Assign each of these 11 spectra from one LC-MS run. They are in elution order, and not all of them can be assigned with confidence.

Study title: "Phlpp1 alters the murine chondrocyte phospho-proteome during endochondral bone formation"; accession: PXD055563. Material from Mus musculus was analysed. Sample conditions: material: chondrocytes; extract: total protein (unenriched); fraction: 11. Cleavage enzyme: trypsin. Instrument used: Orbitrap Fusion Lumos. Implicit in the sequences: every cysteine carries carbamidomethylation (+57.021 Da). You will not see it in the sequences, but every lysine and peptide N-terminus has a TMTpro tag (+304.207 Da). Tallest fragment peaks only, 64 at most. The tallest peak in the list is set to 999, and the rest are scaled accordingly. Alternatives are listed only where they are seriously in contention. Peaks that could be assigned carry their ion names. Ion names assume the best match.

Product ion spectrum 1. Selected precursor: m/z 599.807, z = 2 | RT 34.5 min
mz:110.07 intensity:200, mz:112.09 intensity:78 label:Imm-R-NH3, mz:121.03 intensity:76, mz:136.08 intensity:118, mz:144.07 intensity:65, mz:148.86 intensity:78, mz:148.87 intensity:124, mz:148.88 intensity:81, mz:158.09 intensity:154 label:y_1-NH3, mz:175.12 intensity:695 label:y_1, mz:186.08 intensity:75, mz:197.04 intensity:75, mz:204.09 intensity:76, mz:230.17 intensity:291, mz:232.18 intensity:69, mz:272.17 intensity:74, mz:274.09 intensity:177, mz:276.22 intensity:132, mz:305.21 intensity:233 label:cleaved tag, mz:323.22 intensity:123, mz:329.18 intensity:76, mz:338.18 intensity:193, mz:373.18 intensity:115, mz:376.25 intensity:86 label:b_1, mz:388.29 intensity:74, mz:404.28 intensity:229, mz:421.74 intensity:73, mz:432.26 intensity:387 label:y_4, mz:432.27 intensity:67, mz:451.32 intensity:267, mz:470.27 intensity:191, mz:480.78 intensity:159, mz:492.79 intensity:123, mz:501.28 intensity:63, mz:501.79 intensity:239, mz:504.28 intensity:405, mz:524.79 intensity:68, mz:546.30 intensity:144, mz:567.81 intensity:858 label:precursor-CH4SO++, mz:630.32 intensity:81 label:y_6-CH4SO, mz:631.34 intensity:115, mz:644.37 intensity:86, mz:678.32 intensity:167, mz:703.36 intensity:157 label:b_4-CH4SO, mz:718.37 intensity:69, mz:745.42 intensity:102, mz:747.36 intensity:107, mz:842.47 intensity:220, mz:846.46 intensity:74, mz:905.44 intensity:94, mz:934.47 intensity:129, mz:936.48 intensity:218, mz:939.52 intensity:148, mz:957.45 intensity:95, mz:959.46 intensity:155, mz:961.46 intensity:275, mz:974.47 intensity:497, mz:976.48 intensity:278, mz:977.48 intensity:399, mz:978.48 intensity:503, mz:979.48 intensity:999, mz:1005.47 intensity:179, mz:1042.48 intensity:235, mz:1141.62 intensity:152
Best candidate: AEM[+15.9949]DLSGR
P(correct): 90%
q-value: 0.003
Protein: Coagulation factor XIII A chain (F13a1, Q8BH61)
Protein's organism: Mus musculus

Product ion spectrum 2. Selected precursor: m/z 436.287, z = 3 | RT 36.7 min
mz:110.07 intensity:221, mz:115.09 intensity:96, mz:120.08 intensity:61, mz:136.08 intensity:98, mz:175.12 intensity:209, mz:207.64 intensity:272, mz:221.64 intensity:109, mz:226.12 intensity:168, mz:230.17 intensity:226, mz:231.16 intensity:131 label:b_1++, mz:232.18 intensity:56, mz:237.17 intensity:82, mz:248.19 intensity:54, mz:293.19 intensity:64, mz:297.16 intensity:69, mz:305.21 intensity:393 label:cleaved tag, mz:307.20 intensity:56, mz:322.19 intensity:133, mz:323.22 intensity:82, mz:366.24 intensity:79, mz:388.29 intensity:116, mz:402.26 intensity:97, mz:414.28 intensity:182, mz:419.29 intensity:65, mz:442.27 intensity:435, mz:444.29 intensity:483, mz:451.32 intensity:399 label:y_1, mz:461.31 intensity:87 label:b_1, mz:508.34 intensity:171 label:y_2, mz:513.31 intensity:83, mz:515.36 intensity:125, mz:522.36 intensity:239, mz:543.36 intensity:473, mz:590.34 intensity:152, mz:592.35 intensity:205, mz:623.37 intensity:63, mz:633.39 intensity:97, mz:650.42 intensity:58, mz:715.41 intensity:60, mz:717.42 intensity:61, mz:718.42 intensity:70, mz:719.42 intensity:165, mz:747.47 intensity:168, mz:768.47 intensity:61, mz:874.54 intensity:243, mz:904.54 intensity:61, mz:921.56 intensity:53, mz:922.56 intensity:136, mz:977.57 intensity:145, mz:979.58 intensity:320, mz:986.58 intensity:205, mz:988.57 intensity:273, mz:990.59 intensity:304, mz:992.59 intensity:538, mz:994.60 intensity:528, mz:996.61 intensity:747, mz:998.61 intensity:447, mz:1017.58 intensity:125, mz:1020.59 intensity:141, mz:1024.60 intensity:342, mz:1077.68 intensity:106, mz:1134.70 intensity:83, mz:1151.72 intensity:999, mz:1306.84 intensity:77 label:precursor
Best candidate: RLPAGGK
P(correct): 75%

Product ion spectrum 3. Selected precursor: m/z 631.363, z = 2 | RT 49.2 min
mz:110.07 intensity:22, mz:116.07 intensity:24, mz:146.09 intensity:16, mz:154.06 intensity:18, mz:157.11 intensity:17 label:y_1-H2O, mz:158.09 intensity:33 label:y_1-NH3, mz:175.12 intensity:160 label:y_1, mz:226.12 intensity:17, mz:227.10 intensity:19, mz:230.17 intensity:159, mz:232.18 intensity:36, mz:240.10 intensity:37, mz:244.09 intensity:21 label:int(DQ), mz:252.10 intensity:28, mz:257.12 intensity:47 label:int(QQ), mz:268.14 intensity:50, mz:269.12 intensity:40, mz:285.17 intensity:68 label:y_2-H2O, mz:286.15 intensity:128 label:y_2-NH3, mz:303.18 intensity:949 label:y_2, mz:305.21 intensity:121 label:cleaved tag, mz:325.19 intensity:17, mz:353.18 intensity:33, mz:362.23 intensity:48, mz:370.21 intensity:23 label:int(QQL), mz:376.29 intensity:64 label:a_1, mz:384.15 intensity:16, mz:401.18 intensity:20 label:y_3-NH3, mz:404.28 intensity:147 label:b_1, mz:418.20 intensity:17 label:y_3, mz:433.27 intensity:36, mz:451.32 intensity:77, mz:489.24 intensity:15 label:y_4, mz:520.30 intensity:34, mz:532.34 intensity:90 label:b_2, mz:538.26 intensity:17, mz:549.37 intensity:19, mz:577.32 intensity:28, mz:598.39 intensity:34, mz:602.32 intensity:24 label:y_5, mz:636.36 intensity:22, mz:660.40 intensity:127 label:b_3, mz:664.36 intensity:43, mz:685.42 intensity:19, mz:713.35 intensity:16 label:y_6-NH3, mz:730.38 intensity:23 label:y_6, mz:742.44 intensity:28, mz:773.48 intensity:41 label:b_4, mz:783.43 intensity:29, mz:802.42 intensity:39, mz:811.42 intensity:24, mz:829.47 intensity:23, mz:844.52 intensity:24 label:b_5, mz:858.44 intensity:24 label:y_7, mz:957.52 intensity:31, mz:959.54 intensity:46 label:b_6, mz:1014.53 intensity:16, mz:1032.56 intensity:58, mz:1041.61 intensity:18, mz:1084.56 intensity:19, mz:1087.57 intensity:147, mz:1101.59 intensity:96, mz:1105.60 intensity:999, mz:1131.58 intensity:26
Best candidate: VQQLADQR
P(correct): 99%
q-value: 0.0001
Protein: UDP-N-acetylhexosamine pyrophosphorylase-like protein 1 (Uap1l1, Q3TW96)
Protein's organism: Mus musculus

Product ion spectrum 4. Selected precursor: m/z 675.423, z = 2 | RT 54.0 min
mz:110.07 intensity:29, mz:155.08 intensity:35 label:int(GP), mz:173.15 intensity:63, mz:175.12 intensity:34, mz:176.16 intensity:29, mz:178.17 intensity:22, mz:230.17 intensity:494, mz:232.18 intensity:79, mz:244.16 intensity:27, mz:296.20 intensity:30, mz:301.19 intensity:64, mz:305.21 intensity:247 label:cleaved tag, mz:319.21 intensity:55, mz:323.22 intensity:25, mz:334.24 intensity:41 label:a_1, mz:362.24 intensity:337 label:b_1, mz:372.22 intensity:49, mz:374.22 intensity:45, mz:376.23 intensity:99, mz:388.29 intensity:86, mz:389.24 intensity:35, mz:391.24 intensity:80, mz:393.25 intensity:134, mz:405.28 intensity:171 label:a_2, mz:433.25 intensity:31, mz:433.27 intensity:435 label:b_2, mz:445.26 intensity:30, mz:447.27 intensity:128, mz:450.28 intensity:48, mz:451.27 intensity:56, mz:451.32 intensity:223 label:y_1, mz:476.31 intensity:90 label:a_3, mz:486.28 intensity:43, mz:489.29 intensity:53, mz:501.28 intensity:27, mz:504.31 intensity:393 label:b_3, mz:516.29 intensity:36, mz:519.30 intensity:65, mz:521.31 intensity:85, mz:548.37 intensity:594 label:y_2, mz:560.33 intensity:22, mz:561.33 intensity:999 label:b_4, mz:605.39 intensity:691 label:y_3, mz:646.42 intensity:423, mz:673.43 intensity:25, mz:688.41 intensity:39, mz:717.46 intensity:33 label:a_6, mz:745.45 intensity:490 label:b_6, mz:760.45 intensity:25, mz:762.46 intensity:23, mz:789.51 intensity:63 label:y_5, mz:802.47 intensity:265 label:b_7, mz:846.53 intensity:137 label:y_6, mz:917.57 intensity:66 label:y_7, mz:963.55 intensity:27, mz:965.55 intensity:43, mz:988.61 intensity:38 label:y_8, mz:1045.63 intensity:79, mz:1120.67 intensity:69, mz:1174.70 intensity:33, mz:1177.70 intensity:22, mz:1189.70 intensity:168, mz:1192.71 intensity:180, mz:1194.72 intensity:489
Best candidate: GAAGIAGPK
P(correct): 99%
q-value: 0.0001
Protein: Collagen alpha-1(II) chain (Col2a1, P28481)
Protein's organism: Mus musculus

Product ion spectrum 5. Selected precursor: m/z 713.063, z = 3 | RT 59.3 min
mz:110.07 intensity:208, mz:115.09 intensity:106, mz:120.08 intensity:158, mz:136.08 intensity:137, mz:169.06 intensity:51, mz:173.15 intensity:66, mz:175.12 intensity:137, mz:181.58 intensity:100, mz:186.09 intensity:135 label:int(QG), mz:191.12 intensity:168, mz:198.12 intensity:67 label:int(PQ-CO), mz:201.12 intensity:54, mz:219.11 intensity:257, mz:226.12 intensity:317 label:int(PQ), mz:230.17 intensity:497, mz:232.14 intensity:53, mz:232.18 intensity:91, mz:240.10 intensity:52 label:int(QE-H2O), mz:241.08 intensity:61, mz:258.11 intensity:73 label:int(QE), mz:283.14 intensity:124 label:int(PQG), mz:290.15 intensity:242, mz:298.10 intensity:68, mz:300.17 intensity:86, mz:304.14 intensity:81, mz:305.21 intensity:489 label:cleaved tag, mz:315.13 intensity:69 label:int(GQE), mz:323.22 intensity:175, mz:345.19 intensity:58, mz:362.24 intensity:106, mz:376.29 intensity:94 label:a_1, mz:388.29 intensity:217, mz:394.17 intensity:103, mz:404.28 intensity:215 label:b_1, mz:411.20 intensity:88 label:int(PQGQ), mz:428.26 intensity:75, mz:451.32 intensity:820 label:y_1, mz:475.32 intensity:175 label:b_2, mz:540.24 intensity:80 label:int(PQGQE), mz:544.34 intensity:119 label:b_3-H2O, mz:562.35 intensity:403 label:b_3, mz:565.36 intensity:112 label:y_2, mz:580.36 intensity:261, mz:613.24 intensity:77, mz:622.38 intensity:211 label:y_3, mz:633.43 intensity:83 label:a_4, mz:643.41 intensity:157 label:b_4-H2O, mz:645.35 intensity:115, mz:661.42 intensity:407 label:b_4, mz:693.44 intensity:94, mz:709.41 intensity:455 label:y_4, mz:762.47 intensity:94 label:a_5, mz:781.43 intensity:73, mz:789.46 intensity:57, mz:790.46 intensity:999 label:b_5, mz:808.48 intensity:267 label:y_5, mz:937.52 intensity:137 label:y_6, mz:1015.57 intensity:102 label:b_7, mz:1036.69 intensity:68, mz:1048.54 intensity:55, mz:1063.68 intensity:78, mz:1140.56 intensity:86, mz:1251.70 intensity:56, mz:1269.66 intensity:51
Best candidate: VASVEPQGQEVSGNK
P(correct): 99%
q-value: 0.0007
Protein: Myomegalin (Pde4dip, Q80YT7)
Protein's organism: Mus musculus

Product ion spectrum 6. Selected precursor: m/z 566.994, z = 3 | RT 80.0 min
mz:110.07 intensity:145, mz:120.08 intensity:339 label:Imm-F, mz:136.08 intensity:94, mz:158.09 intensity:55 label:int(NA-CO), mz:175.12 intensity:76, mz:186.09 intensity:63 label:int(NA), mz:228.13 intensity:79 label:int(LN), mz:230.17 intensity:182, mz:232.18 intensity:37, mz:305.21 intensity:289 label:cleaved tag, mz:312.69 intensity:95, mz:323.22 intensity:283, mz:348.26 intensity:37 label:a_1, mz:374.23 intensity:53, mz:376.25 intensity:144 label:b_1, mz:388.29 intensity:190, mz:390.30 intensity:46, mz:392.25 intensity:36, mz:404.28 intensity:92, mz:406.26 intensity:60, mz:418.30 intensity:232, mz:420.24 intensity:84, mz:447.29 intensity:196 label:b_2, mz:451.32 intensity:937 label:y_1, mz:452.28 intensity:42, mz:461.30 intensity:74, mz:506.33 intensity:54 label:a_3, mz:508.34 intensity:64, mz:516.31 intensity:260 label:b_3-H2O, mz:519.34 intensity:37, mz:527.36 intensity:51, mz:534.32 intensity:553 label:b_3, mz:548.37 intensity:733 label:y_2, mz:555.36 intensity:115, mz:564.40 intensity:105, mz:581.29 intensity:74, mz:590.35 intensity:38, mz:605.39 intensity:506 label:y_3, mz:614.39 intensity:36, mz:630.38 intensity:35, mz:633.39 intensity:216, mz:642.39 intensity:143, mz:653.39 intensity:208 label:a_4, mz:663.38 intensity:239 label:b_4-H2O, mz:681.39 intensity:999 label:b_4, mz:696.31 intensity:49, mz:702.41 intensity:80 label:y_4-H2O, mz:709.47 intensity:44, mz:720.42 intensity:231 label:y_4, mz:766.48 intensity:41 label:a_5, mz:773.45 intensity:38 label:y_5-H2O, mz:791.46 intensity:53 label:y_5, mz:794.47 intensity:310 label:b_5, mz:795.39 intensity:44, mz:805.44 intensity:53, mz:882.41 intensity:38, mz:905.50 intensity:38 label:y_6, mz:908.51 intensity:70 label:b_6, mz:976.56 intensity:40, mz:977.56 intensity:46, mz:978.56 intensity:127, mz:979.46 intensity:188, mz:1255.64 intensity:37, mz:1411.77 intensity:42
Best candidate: AASFLNADGPK
P(correct): 99%
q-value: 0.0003
Protein: SH3 and PX domain-containing protein 2B (Sh3pxd2b, A2AAY5)
Protein's organism: Mus musculus

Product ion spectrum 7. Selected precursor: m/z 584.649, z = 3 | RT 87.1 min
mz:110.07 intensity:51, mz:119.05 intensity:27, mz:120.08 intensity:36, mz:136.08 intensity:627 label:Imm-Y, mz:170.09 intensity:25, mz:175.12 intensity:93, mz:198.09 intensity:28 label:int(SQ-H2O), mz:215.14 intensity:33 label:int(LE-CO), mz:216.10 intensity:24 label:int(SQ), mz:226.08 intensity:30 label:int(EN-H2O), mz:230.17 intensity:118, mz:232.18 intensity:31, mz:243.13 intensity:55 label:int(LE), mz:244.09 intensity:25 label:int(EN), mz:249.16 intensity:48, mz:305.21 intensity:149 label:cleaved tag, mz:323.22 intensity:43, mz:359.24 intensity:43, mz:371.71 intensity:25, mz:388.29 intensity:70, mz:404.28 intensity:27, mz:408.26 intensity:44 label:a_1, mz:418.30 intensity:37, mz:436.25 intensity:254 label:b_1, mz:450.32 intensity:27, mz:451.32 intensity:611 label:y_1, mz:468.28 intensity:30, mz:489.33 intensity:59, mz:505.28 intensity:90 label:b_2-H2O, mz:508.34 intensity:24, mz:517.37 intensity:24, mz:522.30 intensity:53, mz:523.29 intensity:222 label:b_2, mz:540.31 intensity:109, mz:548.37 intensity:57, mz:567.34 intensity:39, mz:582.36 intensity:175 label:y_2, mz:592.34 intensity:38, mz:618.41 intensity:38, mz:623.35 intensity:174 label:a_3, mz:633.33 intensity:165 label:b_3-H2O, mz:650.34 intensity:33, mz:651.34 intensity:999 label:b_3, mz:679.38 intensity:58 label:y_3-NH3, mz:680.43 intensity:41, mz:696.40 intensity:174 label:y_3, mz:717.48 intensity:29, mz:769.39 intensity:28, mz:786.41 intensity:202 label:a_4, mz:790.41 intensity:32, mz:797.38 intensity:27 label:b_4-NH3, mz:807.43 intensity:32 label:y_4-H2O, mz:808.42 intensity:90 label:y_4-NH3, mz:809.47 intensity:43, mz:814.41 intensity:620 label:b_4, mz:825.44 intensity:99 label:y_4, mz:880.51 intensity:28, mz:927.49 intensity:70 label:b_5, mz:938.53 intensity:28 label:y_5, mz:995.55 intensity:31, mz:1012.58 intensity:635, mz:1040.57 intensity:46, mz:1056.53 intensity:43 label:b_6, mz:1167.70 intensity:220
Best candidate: MSQYLENMK
P(correct): 99%
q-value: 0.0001
Protein: NADH-cytochrome b5 reductase 3 (Cyb5r3, Q9DCN2)
Protein's organism: Mus musculus

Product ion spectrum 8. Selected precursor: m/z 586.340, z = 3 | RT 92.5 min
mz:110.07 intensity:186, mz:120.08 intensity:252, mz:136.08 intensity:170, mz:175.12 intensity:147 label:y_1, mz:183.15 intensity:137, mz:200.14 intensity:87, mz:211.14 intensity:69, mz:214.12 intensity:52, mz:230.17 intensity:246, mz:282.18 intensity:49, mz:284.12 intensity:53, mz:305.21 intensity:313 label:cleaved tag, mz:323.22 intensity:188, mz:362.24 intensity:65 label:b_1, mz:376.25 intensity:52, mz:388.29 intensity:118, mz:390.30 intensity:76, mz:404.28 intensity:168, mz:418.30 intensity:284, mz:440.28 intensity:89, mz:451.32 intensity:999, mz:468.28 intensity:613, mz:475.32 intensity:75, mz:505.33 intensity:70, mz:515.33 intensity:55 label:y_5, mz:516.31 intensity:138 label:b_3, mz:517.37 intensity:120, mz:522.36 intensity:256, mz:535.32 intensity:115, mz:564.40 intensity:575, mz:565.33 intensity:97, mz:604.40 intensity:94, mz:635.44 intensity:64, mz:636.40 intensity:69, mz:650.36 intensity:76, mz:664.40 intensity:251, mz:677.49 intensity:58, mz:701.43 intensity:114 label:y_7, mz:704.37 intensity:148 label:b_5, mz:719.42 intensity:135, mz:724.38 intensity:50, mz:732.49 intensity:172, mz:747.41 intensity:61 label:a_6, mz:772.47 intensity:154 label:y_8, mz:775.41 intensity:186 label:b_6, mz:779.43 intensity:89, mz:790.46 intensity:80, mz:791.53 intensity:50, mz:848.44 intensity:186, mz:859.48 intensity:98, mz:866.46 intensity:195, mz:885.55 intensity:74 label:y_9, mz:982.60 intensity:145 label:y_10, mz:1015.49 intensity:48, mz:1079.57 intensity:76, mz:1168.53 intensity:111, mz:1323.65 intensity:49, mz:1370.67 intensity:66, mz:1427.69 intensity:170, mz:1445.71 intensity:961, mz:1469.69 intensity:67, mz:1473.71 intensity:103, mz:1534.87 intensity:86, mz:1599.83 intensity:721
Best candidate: GPGMGAPLASVAVVAR
P(correct): 90%
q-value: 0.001
Protein: tRNA N6-adenosine threonylcarbamoyltransferase (Osgep, Q8BWU5)
Protein's organism: Mus musculus

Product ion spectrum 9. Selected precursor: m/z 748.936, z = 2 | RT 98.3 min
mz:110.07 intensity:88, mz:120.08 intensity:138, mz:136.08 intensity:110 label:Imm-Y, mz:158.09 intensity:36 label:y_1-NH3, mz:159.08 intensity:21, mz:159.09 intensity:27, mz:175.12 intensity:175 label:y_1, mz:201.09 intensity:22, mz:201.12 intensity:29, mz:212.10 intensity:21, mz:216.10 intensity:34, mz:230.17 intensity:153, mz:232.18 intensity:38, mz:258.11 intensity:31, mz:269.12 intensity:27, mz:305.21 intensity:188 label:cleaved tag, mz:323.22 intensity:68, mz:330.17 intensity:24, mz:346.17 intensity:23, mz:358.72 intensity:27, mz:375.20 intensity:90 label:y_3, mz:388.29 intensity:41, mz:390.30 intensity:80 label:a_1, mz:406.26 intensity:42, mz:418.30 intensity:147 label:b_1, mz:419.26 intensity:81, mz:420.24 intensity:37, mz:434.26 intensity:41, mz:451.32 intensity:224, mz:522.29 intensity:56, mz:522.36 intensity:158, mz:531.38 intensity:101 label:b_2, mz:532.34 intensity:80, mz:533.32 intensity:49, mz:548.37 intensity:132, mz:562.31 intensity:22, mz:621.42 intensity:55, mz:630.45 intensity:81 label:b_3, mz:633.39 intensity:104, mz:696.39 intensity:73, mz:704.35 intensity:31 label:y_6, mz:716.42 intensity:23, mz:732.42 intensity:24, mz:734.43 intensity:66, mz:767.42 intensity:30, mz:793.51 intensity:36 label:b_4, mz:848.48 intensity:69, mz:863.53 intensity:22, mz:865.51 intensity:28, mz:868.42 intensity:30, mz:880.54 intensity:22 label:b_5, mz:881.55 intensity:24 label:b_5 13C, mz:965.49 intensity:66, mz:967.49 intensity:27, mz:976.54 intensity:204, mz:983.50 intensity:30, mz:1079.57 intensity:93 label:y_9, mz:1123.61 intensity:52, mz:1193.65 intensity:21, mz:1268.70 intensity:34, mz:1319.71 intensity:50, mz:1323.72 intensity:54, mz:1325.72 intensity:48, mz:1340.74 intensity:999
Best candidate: ILVYSLEAER
P(correct): 99%
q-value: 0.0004
Protein: F-box/WD repeat-containing protein 8 (Fbxw8, Q8BIA4)
Protein's organism: Mus musculus

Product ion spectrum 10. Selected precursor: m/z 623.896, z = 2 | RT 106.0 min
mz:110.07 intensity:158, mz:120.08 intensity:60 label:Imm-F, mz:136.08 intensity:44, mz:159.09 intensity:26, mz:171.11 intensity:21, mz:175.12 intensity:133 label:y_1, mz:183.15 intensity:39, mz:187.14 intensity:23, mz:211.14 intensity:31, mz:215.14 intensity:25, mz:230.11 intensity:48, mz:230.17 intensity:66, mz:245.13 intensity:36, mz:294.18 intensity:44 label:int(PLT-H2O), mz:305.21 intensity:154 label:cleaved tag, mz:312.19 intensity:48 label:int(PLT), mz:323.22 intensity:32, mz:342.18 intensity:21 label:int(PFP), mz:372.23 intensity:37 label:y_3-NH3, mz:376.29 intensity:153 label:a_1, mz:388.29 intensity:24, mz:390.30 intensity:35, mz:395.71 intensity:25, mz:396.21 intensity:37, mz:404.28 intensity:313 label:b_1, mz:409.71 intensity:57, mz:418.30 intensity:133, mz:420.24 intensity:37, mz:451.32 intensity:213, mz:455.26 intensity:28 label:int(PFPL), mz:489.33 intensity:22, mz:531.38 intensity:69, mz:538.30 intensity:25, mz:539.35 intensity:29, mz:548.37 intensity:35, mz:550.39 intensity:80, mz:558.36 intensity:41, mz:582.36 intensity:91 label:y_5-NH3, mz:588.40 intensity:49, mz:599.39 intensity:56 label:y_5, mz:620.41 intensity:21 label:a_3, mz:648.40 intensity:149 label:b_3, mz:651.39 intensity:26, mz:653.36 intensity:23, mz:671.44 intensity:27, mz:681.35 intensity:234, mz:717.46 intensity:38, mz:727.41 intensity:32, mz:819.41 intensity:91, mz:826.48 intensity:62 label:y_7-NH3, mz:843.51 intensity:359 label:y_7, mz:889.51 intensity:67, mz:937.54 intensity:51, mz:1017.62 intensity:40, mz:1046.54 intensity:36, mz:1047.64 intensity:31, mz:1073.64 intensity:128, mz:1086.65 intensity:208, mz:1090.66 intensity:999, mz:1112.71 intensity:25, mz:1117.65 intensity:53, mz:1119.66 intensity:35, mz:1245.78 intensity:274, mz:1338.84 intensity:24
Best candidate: VPFPLTLR
P(correct): 75%

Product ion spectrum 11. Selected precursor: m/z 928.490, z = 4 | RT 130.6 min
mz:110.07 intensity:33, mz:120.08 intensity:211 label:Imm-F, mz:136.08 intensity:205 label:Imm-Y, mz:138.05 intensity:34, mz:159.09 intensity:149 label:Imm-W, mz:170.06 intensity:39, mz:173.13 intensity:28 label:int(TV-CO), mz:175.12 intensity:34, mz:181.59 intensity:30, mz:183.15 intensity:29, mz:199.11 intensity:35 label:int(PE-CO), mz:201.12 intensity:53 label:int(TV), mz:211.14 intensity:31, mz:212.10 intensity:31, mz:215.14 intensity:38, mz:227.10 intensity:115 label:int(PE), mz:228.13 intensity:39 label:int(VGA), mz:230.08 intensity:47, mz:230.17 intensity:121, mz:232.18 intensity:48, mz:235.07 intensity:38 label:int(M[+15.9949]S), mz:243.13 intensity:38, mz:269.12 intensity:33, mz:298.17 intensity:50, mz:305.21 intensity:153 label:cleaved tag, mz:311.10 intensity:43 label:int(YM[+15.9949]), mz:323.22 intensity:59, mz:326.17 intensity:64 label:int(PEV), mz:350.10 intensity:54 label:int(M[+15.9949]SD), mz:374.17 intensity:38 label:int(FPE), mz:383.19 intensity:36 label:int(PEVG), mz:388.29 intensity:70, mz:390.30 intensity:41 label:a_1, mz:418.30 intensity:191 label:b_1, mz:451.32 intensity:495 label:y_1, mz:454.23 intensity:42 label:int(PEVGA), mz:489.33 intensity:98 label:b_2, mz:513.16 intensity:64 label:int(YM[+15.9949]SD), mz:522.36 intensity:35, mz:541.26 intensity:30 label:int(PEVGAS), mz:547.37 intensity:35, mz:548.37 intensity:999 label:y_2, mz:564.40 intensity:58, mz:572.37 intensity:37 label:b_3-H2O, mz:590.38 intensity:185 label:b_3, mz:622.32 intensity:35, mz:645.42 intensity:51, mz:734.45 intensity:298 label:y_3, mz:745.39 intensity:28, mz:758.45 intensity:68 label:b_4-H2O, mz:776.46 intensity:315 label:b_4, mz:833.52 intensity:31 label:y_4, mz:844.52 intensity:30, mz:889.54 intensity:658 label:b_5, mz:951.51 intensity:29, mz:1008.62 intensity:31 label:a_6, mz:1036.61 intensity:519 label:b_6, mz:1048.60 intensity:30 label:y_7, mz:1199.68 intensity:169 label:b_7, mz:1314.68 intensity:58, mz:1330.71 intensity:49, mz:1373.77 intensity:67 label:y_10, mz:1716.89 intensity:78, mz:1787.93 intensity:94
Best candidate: IATWLFYM[+15.9949]SDVSAGGATVFPEVGASVWPK
P(correct): 90%
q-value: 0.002
Protein: Prolyl 4-hydroxylase subunit alpha-1 (P4ha1, Q60715)
Protein's organism: Mus musculus